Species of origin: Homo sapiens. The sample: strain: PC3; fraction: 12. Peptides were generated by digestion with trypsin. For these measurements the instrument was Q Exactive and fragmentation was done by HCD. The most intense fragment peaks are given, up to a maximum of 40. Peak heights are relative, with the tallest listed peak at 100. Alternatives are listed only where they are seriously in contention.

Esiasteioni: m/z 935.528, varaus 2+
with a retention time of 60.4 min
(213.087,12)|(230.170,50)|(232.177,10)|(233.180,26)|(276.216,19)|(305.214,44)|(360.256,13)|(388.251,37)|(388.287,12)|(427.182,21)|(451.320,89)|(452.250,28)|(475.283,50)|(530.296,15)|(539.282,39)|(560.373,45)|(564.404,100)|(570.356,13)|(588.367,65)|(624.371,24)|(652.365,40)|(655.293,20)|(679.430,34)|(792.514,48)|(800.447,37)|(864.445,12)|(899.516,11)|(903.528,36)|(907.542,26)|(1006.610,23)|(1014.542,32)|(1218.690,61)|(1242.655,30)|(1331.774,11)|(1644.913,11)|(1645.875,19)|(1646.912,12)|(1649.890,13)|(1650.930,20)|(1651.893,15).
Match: (tmtpro)-M(ox)SLPDVDLDLK(tmtpro)
Assignment confidence: confident
Mods: a TMTpro tag on the N-terminus, oxidation on M1 and a TMTpro tag on K11 | Elemental formula: C70[13C]14H142N14[15N]4O26S | Calculated mass: 1869.0414 Da | Matched intensity: 73% | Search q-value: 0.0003 | Organism: Homo sapiens | Neutral mass: 1869.041 Da | Order taken from the database: P4-D5
Labelled peaks:
213.09  internal PD
305.21  whole tag
427.18  internal PDVD
451.32  y1
452.25  b1
475.28  b2-CH4SO
539.28  b2
564.40  y2
588.37  b3-CH4SO
624.37  a3
652.37  b3
655.29  internal PDVDLD
679.43  y3
792.51  y4
800.45  b5-CH4SO
864.45  b5
899.52  b6-CH4SO
903.53  precursor-CH4SO(2+)
907.54  y5
1006.61  y6
1014.54  b7-CH4SO
1218.69  y8
1242.66  b9-CH4SO
1331.77  y9